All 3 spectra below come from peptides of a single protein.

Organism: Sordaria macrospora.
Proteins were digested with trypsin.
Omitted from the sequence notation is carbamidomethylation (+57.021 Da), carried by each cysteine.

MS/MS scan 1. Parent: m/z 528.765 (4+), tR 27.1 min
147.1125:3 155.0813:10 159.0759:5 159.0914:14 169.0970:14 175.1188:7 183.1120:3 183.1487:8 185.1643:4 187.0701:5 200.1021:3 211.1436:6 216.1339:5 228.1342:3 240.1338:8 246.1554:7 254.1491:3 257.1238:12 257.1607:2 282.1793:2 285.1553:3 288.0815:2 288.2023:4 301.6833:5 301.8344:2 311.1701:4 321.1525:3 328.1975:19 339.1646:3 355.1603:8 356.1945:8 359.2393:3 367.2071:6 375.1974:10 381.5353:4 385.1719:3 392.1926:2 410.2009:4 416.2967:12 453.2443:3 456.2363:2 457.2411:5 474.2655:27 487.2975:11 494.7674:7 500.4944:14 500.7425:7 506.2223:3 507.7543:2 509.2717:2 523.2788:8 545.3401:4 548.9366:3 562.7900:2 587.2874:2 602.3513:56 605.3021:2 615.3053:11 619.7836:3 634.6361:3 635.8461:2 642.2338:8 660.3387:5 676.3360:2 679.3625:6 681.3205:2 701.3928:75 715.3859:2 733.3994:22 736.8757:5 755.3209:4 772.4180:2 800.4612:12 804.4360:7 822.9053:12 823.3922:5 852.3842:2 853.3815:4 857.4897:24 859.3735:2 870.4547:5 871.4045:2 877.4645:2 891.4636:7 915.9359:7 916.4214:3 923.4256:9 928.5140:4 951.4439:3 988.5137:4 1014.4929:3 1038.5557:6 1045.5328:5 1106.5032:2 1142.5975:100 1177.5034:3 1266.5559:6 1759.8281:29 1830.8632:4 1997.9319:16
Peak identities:
- 147.1125: y(1)
- 416.2967: y(3)
- 545.3401: y(4)
- 602.3513: y(5)
- 301.6833: y(5)++
- 733.3994: y(6)
- 367.2071: y(6)++
- 804.4360: y(7)
- 891.4636: y(8)
- 988.5137: y(9)
- 494.7674: y(9)++
- 1045.5328: y(10)
- 523.2788: y(10)++
- 1142.5975: y(11)
- 381.5353: y(11)+++
- 635.8461: y(12)++
- 679.3625: y(13)++
- 453.2443: y(13)+++
- 736.8757: y(14)++
- 822.9053: y(16)++
- 548.9366: y(16)+++
- 1759.8281: y(17)
- 587.2874: y(17)+++
- 1830.8632: y(18)
- 915.9359: y(18)++
- 951.4439: y(19)++
- 634.6361: y(19)+++
- 500.4944: y(20)++++
- 211.1436: b(2)
- 282.1793: b(3)
- 755.3209: b(8)
- 715.3859: y(6)-H2O
- 562.7900: y(11)-H2O++
- 871.4045: y(17)-H2O++
- 1106.5032: b(12)-H2O
- 681.3205: b(15)-H2O++
- 183.1487: a(2)
- 155.0813: internal-PG
- 159.0759: internal-SA
- 169.0970: internal-PA
- 187.0701: internal-AD
- 216.1339: internal-SK
- 240.1338: internal-PAA
- 288.0815: internal-DGD
- 339.1646: internal-PGPS
- 355.1603: internal-PAAD
- 410.2009: internal-PGPSA
- 500.7425: y(20)++++ M+1
Best candidate: LPAADGDDSKPGPSAMGELRK
Posterior probability: 0.99
Also possible: none found
Probably mixed in: AGAGVVDQALR/2 at m/z 528.79, with y(1) 175.1188, b(3) 200.1021, b(4) 257.1238, y(2) 288.2023, b(5) 356.1945, y(3) 359.2393, y(4) 487.2975, y(6) 701.3928, y(7) 800.4612, y(9) 928.5140

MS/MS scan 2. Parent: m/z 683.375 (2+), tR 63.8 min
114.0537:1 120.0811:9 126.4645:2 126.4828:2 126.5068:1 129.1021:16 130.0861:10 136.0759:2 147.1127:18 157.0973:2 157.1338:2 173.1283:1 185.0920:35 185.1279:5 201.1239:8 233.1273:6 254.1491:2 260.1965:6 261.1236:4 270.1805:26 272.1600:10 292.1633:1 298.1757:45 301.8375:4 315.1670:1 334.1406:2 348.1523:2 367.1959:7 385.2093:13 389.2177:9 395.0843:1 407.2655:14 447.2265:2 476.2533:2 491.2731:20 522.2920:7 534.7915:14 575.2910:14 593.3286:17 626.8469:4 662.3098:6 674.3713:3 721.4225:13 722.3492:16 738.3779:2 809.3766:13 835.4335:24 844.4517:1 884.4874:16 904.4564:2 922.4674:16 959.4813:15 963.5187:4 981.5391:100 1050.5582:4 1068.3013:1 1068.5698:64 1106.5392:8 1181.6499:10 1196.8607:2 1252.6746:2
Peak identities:
- 147.1127: y(1)
- 260.1965: y(2)
- 407.2655: y(3)
- 522.2920: y(4)
- 593.3286: y(5)
- 721.4225: y(6)
- 884.4874: y(7)
- 981.5391: y(8)
- 491.2731: y(8)++
- 1068.5698: y(9)
- 534.7915: y(9)++
- 1181.6499: y(10)
- 626.8469: y(11)++
- 114.0537: b(1)
- 185.0920: b(2)
- 298.1757: b(3)
- 385.2093: b(4)
- 844.4517: b(8)
- 959.4813: b(9)
- 129.1021: y(1)-H2O
- 130.0861: y(1)-NH3
- 1050.5582: y(9)-H2O
- 367.1959: b(4)-H2O
- 157.0973: a(2)
- 270.1805: a(3)
- 674.3713: precursor-H2O++
- 157.1338: internal-AL-CO
- 173.1283: internal-LS-CO
- 185.1279: internal-AL
- 201.1239: internal-LS
- 233.1273: internal-PY-CO
- 254.1491: internal-ALS-H2O
- 261.1236: internal-PY
- 272.1600: internal-ALS
- 292.1633: internal-YK
- 315.1670: internal-KAD
- 334.1406: internal-ADF
- 348.1523: internal-SPY
- 389.2177: internal-PYK
- 447.2265: internal-ADFL
- 476.2533: internal-SPYK
- 722.3492: internal-PYKADF
- 120.0811: Imm-F
- 136.0759: Imm-Y
Best candidate: [Acetyl]-AALSPYKADFLK
Posterior probability: 0.99
Also possible: none found

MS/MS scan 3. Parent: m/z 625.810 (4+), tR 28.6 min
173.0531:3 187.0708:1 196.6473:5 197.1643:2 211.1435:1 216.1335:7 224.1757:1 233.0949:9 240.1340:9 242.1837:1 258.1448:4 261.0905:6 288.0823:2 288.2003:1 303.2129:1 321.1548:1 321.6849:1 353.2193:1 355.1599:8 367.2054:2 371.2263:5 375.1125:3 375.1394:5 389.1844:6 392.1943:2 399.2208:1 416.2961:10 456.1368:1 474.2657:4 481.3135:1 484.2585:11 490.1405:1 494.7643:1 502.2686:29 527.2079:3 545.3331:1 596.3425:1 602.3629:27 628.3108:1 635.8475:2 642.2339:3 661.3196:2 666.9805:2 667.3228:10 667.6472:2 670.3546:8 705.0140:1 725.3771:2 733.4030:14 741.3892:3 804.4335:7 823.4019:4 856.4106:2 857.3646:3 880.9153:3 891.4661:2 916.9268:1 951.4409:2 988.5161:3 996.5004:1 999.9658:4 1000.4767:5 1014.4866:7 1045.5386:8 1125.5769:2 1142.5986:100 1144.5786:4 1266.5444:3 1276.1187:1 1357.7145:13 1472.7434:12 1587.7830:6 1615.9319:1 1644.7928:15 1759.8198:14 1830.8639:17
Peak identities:
- 303.2129: y(2)
- 416.2961: y(3)
- 545.3331: y(4)
- 602.3629: y(5)
- 733.4030: y(6)
- 367.2054: y(6)++
- 804.4335: y(7)
- 891.4661: y(8)
- 988.5161: y(9)
- 494.7643: y(9)++
- 1045.5386: y(10)
- 1142.5986: y(11)
- 635.8475: y(12)++
- 1357.7145: y(13)
- 1472.7434: y(14)
- 1587.7830: y(15)
- 1644.7928: y(16)
- 1759.8198: y(17)
- 1830.8639: y(18)
- 951.4409: y(19)++
- 999.9658: y(20)++
- 666.9805: y(20)+++
- 261.0905: b(2)
- 389.1844: b(3)
- 502.2686: b(4)
- 670.3546: b(6)
- 741.3892: b(7)
- 856.4106: b(8)
- 1125.5769: y(11)-NH3
- 484.2585: b(4)-H2O
- 233.0949: a(2)
- 173.0531: internal-DG
- 187.0708: internal-AD
- 211.1435: internal-LP
- 216.1335: internal-SK
- 240.1340: internal-PAA
- 242.1837: internal-KL
- 258.1448: internal-EK
- 288.0823: internal-DGD
- 353.2193: internal-LPAA
- 355.1599: internal-PAAD
- 371.2263: internal-EKL
- 375.1125: internal-GDDS
- 527.2079: internal-PAADGD
Best candidate: MEKLPAADGDDSKPGPSAMGELRK
Posterior probability: 0.99
Also possible: none found

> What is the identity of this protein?
Orotate phosphoribosyltransferase (SMACR_01699, A0A8S9A5H5).

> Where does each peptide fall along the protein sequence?
AALSPYKADFLK (2-13), MEKLPAADGDDSKPGPSAMGELRK (168-191), LPAADGDDSKPGPSAMGELRK (171-191).

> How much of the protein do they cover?
They cover 15% of the protein, 36 of its 233 residues.